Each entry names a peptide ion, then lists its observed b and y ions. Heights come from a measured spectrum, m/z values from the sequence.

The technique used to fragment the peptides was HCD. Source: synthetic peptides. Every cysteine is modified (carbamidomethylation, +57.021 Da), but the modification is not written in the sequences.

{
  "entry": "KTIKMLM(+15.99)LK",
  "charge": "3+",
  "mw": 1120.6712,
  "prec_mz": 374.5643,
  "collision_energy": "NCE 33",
  "ms2": [[147.113, 879, "y1"], [230.150, 80, "b2"], [260.197, 759, "y2"], [343.234, 719, "b3"], [358.230, 120, "b6^2+"], [390.230, 320, "y6^2+"], [407.232, 559, "y3"], [446.772, 80, "y7^2+"], [471.329, 120, "b4"], [497.295, 160, "y8^2+"], [520.316, 799, "y4"], [651.357, 999, "y5"], [715.453, 879, "b6"], [779.452, 679, "y6"]]
}

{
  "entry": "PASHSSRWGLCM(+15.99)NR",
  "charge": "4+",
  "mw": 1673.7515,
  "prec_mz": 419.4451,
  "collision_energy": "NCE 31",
  "ms2": [[169.097, 166, "b2"], [175.119, 409, "y1"], [197.098, 454, "b4^2+"], [240.614, 61, "b5^2+"], [256.129, 91, "b3"], [289.162, 394, "y2"], [298.618, 136, "y4^2+"], [322.823, 197, "b9^3+"], [360.518, 45, "b10^3+"], [362.180, 61, "b7^2+"], [393.188, 136, "b4"], [399.187, 394, "y9^3+"], [413.861, 61, "b11^3+"], [436.197, 379, "y3"], [455.220, 61, "b8^2+"], [473.884, 348, "y11^3+"], [483.731, 999, "b9^2+"], [502.894, 166, "y12^3+"], [526.573, 242, "y13^3+"], [540.273, 439, "b10^2+"], [554.761, 76, "y8^2+"], [596.228, 333, "y4"], [598.277, 272, "y9^2+"], [620.288, 121, "b11^2+"], [641.793, 848, "y10^2+"], [710.322, 121, "y11^2+"], [753.838, 45, "y12^2+"], [766.333, 45, "y6"], [966.454, 76, "b9"]]
}

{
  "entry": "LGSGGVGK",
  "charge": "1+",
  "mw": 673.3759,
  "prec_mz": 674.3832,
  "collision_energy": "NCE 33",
  "ms2": [[147.113, 170, "y1"], [171.113, 130, "b2"], [204.134, 999, "y2"], [258.145, 90, "b3"], [303.203, 609, "y3"], [315.166, 80, "b4"], [360.224, 519, "y4"], [372.188, 420, "b5"], [417.246, 599, "y5"], [471.256, 410, "b6"], [504.278, 659, "y6"], [528.278, 100, "b7"], [561.299, 659, "y7"]]
}